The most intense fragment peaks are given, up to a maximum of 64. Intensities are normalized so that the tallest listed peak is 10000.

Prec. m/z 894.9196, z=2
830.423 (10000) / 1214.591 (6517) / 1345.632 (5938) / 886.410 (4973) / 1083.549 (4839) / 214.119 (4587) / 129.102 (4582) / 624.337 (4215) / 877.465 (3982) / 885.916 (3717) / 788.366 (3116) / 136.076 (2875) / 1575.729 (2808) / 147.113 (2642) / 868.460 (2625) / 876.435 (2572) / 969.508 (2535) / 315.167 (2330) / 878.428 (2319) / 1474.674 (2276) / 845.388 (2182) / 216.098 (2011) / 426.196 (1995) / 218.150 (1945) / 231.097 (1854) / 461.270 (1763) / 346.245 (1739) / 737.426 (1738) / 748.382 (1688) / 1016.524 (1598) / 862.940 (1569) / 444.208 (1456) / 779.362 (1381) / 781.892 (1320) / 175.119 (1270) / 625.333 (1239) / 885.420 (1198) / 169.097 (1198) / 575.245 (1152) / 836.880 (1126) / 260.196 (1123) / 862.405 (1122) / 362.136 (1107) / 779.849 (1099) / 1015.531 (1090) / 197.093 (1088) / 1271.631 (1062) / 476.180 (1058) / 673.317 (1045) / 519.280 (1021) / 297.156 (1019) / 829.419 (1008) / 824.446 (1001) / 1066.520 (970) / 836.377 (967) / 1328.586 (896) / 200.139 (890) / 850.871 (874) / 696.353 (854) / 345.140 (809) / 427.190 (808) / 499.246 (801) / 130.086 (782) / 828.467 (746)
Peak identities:
129.102,y1-18
130.086,y1-17
136.076,imm(Y)
147.113,y1
197.093,b2-17
200.139,y2-18
214.119,b2
216.098,internal NT
218.150,y2
231.097,internal TE
297.156,b3-18
315.167,b3
345.140,internal NTE
346.245,y3
362.136,internal TEM
426.196,b4-18
444.208,b4
461.270,y4
476.180,internal NTEM
575.245,b5
624.337,y5
673.317,y11(2+)
737.426,y6
779.362,y13-18(2+)
779.849,y13-17(2+)
788.366,y13(2+)
836.377,y14-18(2+)
836.880,y14-17(2+)
845.388,y14(2+)
868.460,y7
885.916,precursor-18(2+)
886.410,precursor-17(2+)
969.508,y8
1066.520,y9-17
1083.549,y9
1214.591,y10
1345.632,y11
1474.674,y12
1575.729,y13
Candidate: VNTEMMNTMIYDKAK, probability 0.99
PTMs: none
Theoretical neutral mass: 1787.8256 Da
Intensity explained: 68%
Cleavages seen: 14 of 14
Measured neutral mass: 1787.825 Da

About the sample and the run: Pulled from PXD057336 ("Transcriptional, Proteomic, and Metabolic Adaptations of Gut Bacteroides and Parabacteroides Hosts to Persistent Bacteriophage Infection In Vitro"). Proteins were cut into peptides with trypsin. Acquisition details: instrument Orbitrap Exploris 480, fragmentation HCD.